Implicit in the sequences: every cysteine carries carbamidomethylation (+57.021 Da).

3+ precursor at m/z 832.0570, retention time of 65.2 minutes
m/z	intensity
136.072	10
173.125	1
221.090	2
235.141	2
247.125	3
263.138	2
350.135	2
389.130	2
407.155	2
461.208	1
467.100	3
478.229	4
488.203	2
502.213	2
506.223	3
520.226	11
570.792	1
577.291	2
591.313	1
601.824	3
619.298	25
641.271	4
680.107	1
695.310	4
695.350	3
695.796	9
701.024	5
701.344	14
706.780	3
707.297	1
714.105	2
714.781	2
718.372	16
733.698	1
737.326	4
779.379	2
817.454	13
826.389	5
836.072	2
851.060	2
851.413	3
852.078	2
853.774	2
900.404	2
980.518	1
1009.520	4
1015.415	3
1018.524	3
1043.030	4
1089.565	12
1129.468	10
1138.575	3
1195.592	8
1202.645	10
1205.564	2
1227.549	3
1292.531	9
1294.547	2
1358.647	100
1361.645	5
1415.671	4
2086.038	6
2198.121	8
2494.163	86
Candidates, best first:
1. KGDGVLIDYGALYNDYCSDVTR	probable
PTMs: only the fixed ones
Molecular formula: C108H164N28O38S
Calculated mass: 2493.1482 Da
Cleavages seen: 8 of 21
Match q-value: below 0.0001
Observed mass: 2493.149 Da
Order taken from the database: K1-G10, S18-R22
Assigned peaks:
2494.163,parent
1089.565,b11
1202.645,b12
1129.468,y9
1292.531,y10
826.389,parent-NH3^3
737.326,y6
1015.415,y8
1018.524,b10
601.824,b12^2
900.404,y7
577.291,y5

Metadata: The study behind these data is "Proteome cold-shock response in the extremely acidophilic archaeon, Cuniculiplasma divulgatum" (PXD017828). Origin (species): Cuniculiplasma divulgatum. Sample conditions: strain: S5 (JCM 30642T); material: cells; medium: modified DSMZ medium 88. The proteins underwent trypsin digestion.